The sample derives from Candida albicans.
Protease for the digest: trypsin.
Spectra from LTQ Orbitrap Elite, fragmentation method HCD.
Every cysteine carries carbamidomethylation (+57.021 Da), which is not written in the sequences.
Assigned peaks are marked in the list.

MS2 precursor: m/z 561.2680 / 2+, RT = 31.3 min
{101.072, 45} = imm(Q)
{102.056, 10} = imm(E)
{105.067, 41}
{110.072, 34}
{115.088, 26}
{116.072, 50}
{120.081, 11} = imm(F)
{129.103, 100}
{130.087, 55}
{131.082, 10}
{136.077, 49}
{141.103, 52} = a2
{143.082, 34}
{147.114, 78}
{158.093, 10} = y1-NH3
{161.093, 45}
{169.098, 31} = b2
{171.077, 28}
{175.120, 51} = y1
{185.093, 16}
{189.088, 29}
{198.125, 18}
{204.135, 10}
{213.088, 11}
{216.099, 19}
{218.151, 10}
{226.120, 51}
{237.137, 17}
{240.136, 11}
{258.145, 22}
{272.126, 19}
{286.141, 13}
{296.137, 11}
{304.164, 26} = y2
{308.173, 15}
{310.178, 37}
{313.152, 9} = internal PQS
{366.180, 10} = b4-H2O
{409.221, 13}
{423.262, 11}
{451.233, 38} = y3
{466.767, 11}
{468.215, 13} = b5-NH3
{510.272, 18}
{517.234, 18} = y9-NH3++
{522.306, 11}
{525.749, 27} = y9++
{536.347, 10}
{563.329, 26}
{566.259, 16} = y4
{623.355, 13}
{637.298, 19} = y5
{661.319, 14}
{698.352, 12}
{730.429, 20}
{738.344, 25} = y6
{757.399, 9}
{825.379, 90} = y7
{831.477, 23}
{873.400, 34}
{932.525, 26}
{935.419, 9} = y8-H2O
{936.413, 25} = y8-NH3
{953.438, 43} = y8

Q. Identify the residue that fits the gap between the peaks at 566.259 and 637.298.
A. A gap of 71.039 fits alanine (A), residue mass 71.037.

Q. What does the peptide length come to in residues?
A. It has 10 residues.

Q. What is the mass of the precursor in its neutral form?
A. That works out to 1120.521 Da: (m/z − 1.00728) × 2.

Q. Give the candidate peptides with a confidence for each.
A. APQSTADFER
How sure: near certain, 99%

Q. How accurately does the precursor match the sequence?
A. Taking 561.2647 as the calculated m/z, the error equals +5.8 ppm.